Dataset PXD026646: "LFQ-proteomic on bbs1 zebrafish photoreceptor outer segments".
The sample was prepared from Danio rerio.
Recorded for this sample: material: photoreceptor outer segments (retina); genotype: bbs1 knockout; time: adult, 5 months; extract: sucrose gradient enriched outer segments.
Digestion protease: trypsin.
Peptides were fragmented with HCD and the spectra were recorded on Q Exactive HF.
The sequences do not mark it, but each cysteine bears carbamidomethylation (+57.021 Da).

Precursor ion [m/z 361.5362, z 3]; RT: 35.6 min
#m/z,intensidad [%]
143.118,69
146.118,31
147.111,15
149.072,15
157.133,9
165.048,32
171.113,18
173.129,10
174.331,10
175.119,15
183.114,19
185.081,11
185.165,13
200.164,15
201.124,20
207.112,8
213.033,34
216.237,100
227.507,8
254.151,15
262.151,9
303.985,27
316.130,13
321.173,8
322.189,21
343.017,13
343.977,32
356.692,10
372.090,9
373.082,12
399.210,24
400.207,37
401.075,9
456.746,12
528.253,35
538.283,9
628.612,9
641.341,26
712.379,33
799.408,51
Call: AVISALEHSR
Match confidence: 99%
Theoretical neutral mass: 1081.5880 Da; Matched intensity: 46%; Bonds covered: 8 of 9; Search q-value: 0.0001; Protein match: MICOS complex subunit MIC60 (immt, Q6PFS4); Protein's organism: Danio rerio; Neutral mass: 1081.587 Da; Order not fixed by the main ion series: A1-V2
Identified fragments: {"143.118": "a2", "799.408": "y7", "400.207": "y7²⁺", "528.253": "y4", "712.379": "y6", "641.341": "y5", "399.210": "y3", "201.124": "int IS", "183.114": "int IS-H2O", "171.113": "b2", "175.119": "y1", "456.746": "y8²⁺", "356.692": "y6²⁺", "173.129": "int IS-CO", "262.151": "y2", "321.173": "y5²⁺"}